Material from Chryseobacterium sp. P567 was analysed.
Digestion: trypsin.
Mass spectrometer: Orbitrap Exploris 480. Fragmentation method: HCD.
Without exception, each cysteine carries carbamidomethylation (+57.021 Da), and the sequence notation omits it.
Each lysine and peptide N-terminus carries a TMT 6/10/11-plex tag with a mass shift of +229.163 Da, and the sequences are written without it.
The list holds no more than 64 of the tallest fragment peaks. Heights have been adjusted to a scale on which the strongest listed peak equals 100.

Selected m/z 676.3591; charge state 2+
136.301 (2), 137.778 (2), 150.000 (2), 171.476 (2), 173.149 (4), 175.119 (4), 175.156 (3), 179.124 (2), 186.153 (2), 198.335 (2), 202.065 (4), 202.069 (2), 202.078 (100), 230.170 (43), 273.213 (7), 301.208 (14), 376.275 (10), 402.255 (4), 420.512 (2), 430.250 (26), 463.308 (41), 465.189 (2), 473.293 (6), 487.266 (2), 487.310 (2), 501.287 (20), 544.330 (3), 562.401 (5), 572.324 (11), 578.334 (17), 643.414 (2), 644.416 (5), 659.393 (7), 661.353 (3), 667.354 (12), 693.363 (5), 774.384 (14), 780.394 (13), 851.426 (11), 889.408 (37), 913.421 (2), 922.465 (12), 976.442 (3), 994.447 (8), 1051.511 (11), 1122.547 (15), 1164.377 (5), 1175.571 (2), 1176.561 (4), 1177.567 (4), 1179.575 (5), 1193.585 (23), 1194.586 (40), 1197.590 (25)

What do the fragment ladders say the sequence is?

Neutral precursor mass: 1350.704 Da, from m/z 676.3591 at charge 2+.

y-ion series, C-terminus onward, starting at 19.018 (water plus a proton):
y1 376.275: +357.257 = K(+229.16)
y2 463.308: +87.033 = S
y3 578.334: +115.026 = D
y4 693.363: +115.029 = D
y5 780.394: +87.031 = S
y6 851.426: +71.032 = A
y7 922.465: +71.039 = A
y8 1051.511: +129.046 = E
How far from the last y ion to MH+? 300.20 = A with the terminal +229.16

With a proton (1.007) as the starting point, the b ladder from the N-terminus reads:
b1 301.208: +300.201 = A with the terminal +229.16
b2 430.250: +129.042 = E
b3 501.287: +71.037 = A
b4 572.324: +71.037 = A
b6 774.384: +202.060 = possibly A + M, or D + S (order not shown)
b7 889.408: +115.024 = D
b8 976.442: +87.034 = S
From the last b ion up to MH+ less water: 357.26 = K(+229.16)

The assignment is AEAASDDSK, and calculation gives its mass as 1350.703 Da.

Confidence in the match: 0.99
Ions assigned: y(1) at 376.275, y(2) at 463.308, y(3) at 578.334, y(4) at 693.363, y(5) at 780.394, y(6) at 851.426, y(7) at 922.465, y(8) at 1051.511, b(1) at 301.208, b(2) at 430.250, b(3) at 501.287, b(4) at 572.324, b(6) at 774.384, b(7) at 889.408, b(8) at 976.442, a(1) at 273.213, a(2) at 402.255, a(3) at 473.293, a(4) at 544.330, parent-H2O++ at 667.354, cleaved tag at 230.170